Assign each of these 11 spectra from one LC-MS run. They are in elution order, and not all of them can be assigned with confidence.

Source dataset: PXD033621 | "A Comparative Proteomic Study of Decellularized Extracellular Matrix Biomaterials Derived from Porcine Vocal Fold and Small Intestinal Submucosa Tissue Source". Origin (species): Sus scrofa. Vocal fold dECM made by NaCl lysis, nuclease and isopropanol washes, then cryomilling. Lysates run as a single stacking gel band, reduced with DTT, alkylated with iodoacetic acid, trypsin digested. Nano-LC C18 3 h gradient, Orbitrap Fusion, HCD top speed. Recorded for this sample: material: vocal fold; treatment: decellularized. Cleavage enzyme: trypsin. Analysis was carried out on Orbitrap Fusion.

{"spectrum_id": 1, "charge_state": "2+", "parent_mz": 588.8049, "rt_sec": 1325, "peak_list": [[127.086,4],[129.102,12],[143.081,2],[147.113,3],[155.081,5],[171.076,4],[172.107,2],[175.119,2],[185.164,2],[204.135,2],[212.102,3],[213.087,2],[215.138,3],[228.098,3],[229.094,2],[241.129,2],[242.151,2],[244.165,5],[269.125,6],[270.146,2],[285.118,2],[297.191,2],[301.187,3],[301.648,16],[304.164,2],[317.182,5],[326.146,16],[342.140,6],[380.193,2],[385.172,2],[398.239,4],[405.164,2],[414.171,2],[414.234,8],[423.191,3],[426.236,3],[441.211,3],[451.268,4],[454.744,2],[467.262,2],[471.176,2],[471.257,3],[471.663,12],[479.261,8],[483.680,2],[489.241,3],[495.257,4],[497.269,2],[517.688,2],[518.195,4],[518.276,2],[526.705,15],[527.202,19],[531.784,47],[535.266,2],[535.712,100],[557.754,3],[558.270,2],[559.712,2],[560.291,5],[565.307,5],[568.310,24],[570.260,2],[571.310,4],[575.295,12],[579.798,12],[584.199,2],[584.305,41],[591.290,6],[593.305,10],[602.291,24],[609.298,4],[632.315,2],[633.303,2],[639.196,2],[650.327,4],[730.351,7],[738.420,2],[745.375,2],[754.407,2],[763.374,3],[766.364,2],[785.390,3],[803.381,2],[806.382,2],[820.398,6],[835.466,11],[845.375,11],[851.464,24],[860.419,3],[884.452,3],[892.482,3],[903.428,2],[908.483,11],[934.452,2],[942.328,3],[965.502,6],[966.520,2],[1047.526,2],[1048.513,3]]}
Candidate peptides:
1) GGPGGPGLP[Oxidation]GPP[Oxidation]GK (medium, 65%)
2) GGPGGP[Oxidation]GLPGPP[Oxidation]GK (very low, 5%)
Annotated peaks (first sequence): y(1)-H2O+ = 129.102 | y(1)+ = 147.113 | y(2)+ = 204.135 | b(3)+ = 212.102 | a(4)+ = 241.129 | b(4)+ = 269.125 | y(3)+ = 317.182 | b(5)+ = 326.146 | y(4)+ = 414.234 | y(9)++ = 426.236 | y(10)++ = 454.744 | y(5)+ = 471.257 | int(PGGPGL) = 479.261 | y(12)++ = 531.784 | y(13)++ = 560.291 | a(8)+ = 565.307 | b(8)-H2O+ = 575.295 | precursor-H2O++ = 579.798 | y(6)+ = 584.305 | b(8)+ = 593.305 | b(10)-H2O+ = 745.375 | y(8)+ = 754.407 | b(10)+ = 763.374 | y(9)+ = 851.464 | b(11)+ = 860.419 | y(10)+ = 908.483 | y(11)+ = 965.502

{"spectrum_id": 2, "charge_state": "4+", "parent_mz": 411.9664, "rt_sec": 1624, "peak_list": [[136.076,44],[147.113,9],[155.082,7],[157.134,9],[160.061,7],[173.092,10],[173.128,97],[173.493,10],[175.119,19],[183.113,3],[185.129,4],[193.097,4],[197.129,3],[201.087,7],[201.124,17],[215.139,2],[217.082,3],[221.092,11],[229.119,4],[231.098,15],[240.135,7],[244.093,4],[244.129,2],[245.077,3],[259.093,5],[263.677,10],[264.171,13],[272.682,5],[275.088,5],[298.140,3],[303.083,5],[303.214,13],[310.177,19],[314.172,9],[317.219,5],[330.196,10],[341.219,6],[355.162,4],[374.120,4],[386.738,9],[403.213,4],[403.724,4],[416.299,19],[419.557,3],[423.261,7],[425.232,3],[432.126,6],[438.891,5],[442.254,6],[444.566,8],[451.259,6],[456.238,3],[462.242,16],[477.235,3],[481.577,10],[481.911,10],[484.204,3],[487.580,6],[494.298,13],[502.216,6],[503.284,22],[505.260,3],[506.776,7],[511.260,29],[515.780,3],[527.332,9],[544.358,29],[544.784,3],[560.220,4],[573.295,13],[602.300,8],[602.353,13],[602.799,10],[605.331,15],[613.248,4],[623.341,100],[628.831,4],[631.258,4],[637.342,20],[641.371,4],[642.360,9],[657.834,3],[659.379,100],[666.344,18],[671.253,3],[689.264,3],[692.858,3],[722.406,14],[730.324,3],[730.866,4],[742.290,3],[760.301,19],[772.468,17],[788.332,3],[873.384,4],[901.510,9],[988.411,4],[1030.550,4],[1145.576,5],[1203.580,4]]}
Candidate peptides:
1) IAEK[Carboxymethyl]DEEIDQLKR (medium, 75%)
Annotated peaks: a(2)+ = 157.134 | y(1)+ = 175.119 | b(2)+ = 185.129 | y(4)-NH3++ = 264.171 | y(4)++ = 272.682 | y(2)+ = 303.214 | b(3)+ = 314.172 | y(5)++ = 330.196 | int(DEE) = 374.120 | y(6)++ = 386.738 | y(3)+ = 416.299 | y(7)-H2O++ = 442.254 | y(10)+++ = 444.566 | y(7)++ = 451.259 | y(11)+++ = 487.580 | int(AEK[Carboxymethyl]D) = 502.216 | y(8)-H2O++ = 506.776 | y(12)+++ = 511.260 | y(8)++ = 515.780 | y(4)-NH3+ = 527.332 | y(4)+ = 544.358 | int(EK[Carboxymethyl]DE) = 560.220 | y(9)++ = 573.295 | y(5)-H2O+ = 641.371 | y(5)-NH3+ = 642.360 | y(10)-NH3++ = 657.834 | y(5)+ = 659.379 | y(10)++ = 666.344 | y(11)++ = 730.866 | y(6)+ = 772.468 | b(7)+ = 873.384 | y(7)+ = 901.510 | y(8)+ = 1030.550 | y(9)+ = 1145.576

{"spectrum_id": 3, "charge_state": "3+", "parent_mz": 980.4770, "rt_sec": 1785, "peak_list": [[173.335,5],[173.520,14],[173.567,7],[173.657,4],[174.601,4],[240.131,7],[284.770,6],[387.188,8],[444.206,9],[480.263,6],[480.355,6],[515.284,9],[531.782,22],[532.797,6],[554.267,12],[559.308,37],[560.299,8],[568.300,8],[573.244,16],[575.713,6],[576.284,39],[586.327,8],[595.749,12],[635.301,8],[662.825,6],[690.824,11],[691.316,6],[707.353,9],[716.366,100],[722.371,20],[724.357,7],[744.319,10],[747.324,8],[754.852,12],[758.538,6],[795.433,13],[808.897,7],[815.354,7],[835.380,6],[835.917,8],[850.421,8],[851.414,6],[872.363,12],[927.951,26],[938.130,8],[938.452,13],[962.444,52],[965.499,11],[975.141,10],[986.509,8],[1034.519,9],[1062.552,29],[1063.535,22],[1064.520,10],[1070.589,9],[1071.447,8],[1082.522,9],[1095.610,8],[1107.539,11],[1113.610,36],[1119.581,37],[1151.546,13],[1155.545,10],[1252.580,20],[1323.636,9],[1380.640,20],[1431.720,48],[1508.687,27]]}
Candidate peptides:
1) GAP[Oxidation]GEKGEGGP[Oxidation]P[Oxidation]GIAGQPGGTGPP[Oxidation]GPP[Oxidation]GPQGVK (very low, 35%)
Annotated peaks: int(EKGE) = 444.206 | y(11)++ = 531.782 | y(12)++ = 560.299 | y(6)-NH3+ = 568.300 | b(16)++ = 690.824 | y(16)-H2O++ = 707.353 | y(16)++ = 716.366 | b(17)++ = 754.852 | y(8)+ = 795.433 | y(18)++ = 808.897 | y(19)-NH3++ = 835.917 | y(10)+ = 965.499 | y(11)+ = 1062.552 | y(12)+ = 1119.581 | y(26)-NH3++ = 1155.545 | b(14)+ = 1252.580 | b(16)+ = 1380.640 | y(16)+ = 1431.720 | b(17)+ = 1508.687

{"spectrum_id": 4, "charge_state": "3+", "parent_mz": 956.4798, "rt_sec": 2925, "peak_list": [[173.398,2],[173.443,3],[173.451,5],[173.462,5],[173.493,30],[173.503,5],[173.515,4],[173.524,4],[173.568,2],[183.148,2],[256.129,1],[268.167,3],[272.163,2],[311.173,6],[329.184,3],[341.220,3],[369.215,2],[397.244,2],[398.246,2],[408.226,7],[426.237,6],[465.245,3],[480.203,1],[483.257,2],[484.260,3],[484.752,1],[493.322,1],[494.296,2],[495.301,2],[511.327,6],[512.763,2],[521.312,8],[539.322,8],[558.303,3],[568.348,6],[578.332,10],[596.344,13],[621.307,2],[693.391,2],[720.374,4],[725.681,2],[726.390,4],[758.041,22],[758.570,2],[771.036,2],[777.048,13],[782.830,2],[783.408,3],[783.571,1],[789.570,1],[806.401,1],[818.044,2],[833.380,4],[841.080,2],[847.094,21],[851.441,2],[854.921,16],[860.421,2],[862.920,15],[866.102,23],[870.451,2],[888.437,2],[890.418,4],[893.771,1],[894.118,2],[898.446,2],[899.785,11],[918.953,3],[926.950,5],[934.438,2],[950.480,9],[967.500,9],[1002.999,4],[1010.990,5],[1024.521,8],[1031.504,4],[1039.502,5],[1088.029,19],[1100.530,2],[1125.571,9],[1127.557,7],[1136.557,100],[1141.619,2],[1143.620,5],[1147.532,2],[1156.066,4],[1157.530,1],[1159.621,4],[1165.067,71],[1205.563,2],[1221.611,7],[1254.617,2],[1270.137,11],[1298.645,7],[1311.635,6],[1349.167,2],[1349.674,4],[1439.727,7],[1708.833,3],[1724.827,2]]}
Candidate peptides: unidentified

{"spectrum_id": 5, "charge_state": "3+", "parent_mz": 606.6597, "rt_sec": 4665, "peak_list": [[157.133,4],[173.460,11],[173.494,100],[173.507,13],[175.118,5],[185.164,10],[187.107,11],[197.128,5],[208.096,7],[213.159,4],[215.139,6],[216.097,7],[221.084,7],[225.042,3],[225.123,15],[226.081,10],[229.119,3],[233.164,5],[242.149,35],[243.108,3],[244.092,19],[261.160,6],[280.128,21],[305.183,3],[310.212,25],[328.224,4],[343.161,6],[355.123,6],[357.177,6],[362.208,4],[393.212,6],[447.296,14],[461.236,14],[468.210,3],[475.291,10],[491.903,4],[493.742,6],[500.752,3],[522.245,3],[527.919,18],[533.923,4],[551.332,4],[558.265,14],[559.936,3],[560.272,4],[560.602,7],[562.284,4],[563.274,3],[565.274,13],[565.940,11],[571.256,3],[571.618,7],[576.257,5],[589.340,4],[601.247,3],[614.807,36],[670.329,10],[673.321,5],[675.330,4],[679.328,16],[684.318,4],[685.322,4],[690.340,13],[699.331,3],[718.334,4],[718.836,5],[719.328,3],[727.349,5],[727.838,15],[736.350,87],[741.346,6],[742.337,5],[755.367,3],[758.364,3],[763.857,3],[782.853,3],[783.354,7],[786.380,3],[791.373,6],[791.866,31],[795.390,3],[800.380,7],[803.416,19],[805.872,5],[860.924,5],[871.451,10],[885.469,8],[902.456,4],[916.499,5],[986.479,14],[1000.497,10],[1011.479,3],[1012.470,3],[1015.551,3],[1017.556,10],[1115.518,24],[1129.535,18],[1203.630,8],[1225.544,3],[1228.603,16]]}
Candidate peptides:
1) VLDTK[Carboxymethyl]WTLLQEQGTK (low, 40%)
Annotated peaks: a(2)+ = 185.164 | b(2)+ = 213.159 | y(3)+ = 305.183 | y(7)-H2O++ = 393.212 | y(5)+ = 562.284 | y(6)-NH3+ = 673.321 | y(6)+ = 690.340 | y(7)+ = 803.416 | b(7)+ = 902.456 | y(8)+ = 916.499 | b(8)+ = 1015.551 | y(9)+ = 1017.556 | y(10)+ = 1203.630

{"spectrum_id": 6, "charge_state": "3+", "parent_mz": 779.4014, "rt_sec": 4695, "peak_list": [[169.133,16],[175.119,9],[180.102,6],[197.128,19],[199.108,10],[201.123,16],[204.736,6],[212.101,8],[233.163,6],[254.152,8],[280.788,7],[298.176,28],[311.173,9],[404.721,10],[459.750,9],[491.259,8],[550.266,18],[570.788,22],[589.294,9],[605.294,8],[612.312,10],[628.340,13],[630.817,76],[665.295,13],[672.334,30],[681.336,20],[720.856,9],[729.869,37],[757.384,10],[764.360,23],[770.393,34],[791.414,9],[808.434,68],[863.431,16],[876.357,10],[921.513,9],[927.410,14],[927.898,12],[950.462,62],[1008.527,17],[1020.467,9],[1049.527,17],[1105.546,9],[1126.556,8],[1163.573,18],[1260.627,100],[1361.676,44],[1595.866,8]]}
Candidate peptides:
1) LTGMAFRVPTPNVSVVDLTC[Carboxymethyl]R at M+2 (high, 99%)
Annotated peaks: y(1)+ = 175.119 | b(2)-H2O+ = 197.128 | int(PT) = 199.108 | int(PN) = 212.101 | b(3)-H2O+ = 254.152 | int(VPT) = 298.176 | int(PNV) = 311.173 | y(4)+ = 550.266 | y(11)++ = 630.817 | y(5)+ = 665.295 | y(12)-H2O++ = 672.334 | y(12)++ = 681.336 | y(13)-H2O++ = 720.856 | y(13)++ = 729.869 | y(6)+ = 764.360 | y(14)-H2O++ = 770.393 | y(7)+ = 863.431 | y(8)+ = 950.462 | y(9)+ = 1049.527 | y(10)+ = 1163.573 | y(11)+ = 1260.627 | y(12)+ = 1361.676

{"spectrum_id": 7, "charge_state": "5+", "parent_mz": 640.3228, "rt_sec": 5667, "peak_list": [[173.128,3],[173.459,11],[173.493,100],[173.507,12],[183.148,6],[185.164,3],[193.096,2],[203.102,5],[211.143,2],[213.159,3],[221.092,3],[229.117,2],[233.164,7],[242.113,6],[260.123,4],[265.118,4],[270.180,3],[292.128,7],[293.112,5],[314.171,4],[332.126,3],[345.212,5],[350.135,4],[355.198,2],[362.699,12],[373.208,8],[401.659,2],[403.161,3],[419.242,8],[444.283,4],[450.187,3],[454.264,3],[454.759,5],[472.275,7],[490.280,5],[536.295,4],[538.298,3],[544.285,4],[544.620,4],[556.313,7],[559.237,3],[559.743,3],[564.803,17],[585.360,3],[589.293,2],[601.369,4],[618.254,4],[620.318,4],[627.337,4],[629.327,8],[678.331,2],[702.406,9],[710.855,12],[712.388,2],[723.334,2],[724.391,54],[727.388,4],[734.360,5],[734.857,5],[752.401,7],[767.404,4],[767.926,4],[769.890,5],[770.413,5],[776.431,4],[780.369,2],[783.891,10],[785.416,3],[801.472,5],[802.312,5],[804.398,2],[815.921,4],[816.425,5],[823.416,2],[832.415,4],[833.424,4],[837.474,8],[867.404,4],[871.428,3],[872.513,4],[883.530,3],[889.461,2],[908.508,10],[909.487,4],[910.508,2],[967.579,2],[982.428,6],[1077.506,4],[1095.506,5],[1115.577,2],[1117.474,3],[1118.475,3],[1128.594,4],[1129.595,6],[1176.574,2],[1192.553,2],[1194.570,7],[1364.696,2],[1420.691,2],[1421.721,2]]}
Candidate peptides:
1) TTGIVLDSGDGVTHNVPIYEGYALPHAIMR at M+1 (low, 40%)
2) TTGIVLDSGDGVTHN[Deamidated]VPIYEGYALPHAIMR (very low, 30%)
Annotated peaks (first sequence): b(2)+ = 203.102 | b(3)-H2O+ = 242.113 | b(3)+ = 260.123 | int(GIV) = 270.180 | int(GYA) = 292.128 | y(5)++ = 314.171 | int(YEG-H2O) = 332.126 | a(4)+ = 345.212 | int(YEG) = 350.135 | b(4)-H2O+ = 355.198 | y(6)++ = 362.699 | b(4)+ = 373.208 | y(3)+ = 419.242 | a(5)+ = 444.283 | b(5)-H2O+ = 454.264 | y(8)++ = 454.759 | b(5)+ = 472.275 | y(4)+ = 490.280 | y(9)++ = 536.295 | y(14)+++ = 544.285 | y(14)+++ isotope = 544.620 | y(10)++ = 564.803 | b(6)+ = 585.360 | y(11)-H2O++ = 620.318 | y(5)+ = 627.337 | y(11)++ = 629.327 | y(12)++ = 710.855 | int(PIYEGY) = 723.334 | y(6)+ = 724.391 | b(15)++ = 734.360 | b(15)++ isotope = 734.857 | y(13)++ = 767.404 | b(16)++ = 783.891 | y(14)++ = 815.921 | y(14)++ isotope = 816.425 | b(17)-H2O++ = 823.416 | b(17)++ = 832.415 | y(7)+ = 837.474 | y(24)+++ = 871.428 | y(8)+ = 908.508 | y(10)+ = 1128.594 | y(10)+ isotope = 1129.595 | y(12)+ = 1420.691

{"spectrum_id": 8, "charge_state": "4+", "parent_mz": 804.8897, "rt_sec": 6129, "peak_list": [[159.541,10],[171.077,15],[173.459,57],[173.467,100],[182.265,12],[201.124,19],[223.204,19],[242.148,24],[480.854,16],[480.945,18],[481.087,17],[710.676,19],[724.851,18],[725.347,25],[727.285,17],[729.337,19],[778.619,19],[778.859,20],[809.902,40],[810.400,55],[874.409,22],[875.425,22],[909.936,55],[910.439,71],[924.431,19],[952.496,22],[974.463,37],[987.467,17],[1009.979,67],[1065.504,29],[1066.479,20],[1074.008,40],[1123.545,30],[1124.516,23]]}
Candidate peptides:
1) EKN[Deamidated]DLQLQVQAEAEGLADAEERC[Carboxymethyl]DQLIK at M+1 (medium, 70%)
2) EKNDLQ[Deamidated]LQVQAEAEGLADAEERC[Carboxymethyl]DQLIK at M+1 (very low, 20%)
Annotated peaks (first sequence): y(12)++ = 724.851 | y(12)++ isotope = 725.347 | b(6)+ = 729.337 | y(14)++ = 809.902 | y(14)++ isotope = 810.400 | y(15)++ = 874.409 | y(16)++ = 909.936 | y(16)++ isotope = 910.439 | b(8)-H2O+ = 952.496 | y(17)++ = 974.463 | y(18)++ = 1009.979 | y(19)-NH3++ = 1065.504 | y(19)++ = 1074.008 | y(20)++ = 1123.545

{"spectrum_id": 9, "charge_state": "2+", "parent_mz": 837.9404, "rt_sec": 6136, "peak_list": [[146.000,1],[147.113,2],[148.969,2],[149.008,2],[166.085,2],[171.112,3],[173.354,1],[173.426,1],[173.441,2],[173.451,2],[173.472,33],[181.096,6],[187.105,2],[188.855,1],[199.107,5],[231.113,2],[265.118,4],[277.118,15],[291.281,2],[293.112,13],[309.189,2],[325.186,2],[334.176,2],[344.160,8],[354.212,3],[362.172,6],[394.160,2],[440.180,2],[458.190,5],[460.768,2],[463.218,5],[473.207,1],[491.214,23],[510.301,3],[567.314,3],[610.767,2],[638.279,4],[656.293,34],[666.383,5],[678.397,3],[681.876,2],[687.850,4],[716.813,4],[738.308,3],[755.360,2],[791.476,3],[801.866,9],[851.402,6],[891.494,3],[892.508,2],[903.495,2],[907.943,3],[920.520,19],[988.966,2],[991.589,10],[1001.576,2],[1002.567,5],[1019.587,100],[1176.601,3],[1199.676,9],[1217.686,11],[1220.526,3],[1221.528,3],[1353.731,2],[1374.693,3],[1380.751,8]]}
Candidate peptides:
1) KGPAPLNLEVPTYEF (high, 99%)
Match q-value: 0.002
Annotated peaks: y(1)+ = 166.085 | int(PT-CO) = 171.112 | int(PT-H2O) = 181.096 | int(PT) = 199.107 | int(TY) = 265.118 | y(2)-H2O+ = 277.118 | int(YE) = 293.112 | int(PLN) = 325.186 | int(PTY-H2O) = 344.160 | b(4)+ = 354.212 | int(PTY) = 362.172 | int(TYE) = 394.160 | y(3)-H2O+ = 440.180 | y(3)+ = 458.190 | b(9)++ = 460.768 | int(PTYE) = 491.214 | b(10)++ = 510.301 | int(PLNLE) = 567.314 | y(5)-H2O+ = 638.279 | y(5)+ = 656.293 | int(PLNLEV) = 666.383 | b(7)+ = 678.397 | b(13)-H2O++ = 681.876 | y(6)+ = 755.360 | b(8)+ = 791.476 | b(9)-NH3+ = 903.495 | b(9)+ = 920.520 | a(10)+ = 991.589 | b(10)-H2O+ = 1001.576 | b(10)-NH3+ = 1002.567 | b(10)+ = 1019.587 | b(12)-H2O+ = 1199.676 | b(12)+ = 1217.686 | y(12)-H2O+ = 1374.693 | b(13)+ = 1380.751

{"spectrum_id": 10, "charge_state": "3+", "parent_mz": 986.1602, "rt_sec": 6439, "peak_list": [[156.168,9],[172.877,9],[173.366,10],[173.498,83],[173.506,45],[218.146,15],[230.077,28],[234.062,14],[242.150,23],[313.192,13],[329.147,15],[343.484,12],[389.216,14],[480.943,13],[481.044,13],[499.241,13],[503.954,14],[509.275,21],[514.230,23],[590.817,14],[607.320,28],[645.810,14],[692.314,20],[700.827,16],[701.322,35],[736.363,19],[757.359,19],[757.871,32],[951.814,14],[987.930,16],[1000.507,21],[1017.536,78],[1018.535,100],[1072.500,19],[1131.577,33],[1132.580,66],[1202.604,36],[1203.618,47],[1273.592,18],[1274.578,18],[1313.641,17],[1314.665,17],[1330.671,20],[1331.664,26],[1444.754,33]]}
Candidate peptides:
1) DNVNANKGTLEDQ[Deamidated]IIQANPALEAFGNAK (very low, 30%)
2) DNVNAN[Deamidated]KGTLEDQIIQANPALEAFGNAK (very low, 15%)
3) DNVNANKGTLEDQIIQAN[Deamidated]PALEAFGNAK (very low, 10%)
Annotated peaks (first sequence): y(2)+ = 218.146 | b(2)+ = 230.077 | b(3)+ = 329.147 | y(4)+ = 389.216 | y(10)++ = 509.275 | b(5)+ = 514.230 | y(6)+ = 607.320 | b(13)-NH3++ = 692.314 | b(13)++ = 700.827 | y(7)+ = 736.363 | b(14)++ = 757.359 | y(10)-NH3+ = 1000.507 | y(10)+ = 1017.536 | y(11)+ = 1131.577 | y(12)+ = 1202.604 | y(13)-NH3+ = 1313.641 | y(25)++ = 1314.665 | y(13)+ = 1330.671 | y(13)+ isotope = 1331.664

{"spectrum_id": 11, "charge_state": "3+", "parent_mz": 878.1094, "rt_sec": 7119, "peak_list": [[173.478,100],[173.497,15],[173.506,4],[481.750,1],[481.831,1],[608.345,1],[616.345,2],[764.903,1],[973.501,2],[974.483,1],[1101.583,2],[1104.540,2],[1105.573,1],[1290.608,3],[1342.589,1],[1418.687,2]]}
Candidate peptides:
1) KK[Carboxymethyl]LETDISQIQGEMEDIIQEAR (very low, 20%)
2) K[Carboxymethyl]KLETDISQIQGEMEDIIQEAR (very low, 20%)
Annotated peaks (first sequence): y(5)+ = 616.345 | b(13)++ = 764.903 | b(9)+ = 1101.583 | y(9)+ = 1104.540 | y(11)+ = 1290.608